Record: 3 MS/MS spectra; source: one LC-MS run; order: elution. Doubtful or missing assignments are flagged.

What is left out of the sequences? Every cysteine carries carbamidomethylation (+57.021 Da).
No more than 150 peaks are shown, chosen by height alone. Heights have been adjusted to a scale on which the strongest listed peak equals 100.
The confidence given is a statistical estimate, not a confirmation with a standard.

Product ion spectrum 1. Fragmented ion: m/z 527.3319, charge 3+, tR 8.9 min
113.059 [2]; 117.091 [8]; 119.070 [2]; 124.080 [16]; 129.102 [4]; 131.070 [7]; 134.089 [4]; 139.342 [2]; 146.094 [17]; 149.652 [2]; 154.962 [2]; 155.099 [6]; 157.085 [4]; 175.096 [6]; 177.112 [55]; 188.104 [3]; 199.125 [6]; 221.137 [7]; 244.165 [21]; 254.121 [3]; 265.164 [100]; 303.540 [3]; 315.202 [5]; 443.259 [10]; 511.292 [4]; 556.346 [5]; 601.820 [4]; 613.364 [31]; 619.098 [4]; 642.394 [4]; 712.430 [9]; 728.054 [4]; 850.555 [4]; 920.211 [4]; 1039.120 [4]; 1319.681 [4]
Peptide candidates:
1. ASVLSALLLVGLGAAPK (90%)
Marked peaks:
129.102,y1-H2O
244.165,y2
315.202,y3
443.259,y5
511.292,b6-H2O
556.346,y6
613.364,y7
712.430,y8

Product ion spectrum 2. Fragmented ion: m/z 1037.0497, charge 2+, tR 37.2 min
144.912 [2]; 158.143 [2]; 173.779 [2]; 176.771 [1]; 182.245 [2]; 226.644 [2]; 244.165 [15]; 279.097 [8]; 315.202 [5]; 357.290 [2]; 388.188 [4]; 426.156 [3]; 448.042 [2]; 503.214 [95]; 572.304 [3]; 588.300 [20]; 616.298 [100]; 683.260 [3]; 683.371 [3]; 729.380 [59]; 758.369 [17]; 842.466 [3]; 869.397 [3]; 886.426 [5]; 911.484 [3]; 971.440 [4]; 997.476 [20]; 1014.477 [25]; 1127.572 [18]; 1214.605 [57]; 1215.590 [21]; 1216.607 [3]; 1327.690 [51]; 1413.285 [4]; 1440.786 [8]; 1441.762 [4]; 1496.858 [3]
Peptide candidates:
1. QLYDLLLSIQQGEQEAPK (99%)
Marked peaks:
244.165,y2
279.097,internal YD
315.202,y3
388.188,b3-NH3
503.214,b4-NH3
572.304,y5
616.298,b5-NH3
729.380,b6-NH3
758.369,y7
842.466,b7-NH3
869.397,y8-NH3
886.426,y8
1014.477,y9
1127.572,y10
1214.605,y11
1327.690,y12
1440.786,y13

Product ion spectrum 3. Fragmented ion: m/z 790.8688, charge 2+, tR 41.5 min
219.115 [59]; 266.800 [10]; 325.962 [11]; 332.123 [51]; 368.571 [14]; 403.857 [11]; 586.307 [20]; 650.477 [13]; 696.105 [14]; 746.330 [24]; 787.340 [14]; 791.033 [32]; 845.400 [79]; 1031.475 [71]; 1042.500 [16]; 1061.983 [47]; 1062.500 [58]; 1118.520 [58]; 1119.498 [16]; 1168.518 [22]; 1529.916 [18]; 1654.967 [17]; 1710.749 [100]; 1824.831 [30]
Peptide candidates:
1. DSFISSVMGFFSEK (60%)
2. something unlisted (40%)
Marked peaks:
332.123,b3-H2O
845.400,y7
1031.475,y9
1118.520,y10

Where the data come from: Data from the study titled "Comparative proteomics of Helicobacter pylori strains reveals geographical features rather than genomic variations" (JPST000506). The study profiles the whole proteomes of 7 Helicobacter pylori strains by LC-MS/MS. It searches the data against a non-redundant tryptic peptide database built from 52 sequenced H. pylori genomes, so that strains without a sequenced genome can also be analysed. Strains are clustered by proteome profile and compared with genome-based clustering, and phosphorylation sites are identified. Digested with trypsin.